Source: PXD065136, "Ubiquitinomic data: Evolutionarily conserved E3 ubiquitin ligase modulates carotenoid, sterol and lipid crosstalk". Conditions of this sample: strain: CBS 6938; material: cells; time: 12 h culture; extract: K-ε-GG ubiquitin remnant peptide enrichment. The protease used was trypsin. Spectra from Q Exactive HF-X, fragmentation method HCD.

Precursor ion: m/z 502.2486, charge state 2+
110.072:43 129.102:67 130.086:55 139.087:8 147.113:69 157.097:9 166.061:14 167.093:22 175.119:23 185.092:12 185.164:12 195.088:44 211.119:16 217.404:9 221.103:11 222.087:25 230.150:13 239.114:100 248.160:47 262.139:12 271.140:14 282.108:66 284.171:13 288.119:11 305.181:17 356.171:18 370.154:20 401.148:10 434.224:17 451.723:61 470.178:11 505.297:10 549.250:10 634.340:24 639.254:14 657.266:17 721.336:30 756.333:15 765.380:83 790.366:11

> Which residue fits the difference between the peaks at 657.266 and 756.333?
A difference of 99.067 is observed; it matches valine (V), residue mass 99.068.

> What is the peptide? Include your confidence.
THMESAVTK
Confidence in the match: 0.99

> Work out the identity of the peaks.
147.11  y1
248.16  y2
505.30  y5
634.34  y6
765.38  y7
451.72  y8 2+
239.11  b2
370.15  b3
657.27  b6
756.33  b7
129.10  y1-H2O
130.09  y1-NH3
230.15  y2-H2O
221.10  b2-H2O
639.25  b6-H2O
211.12  a2
288.12  internal-ESA
110.07  imm(H)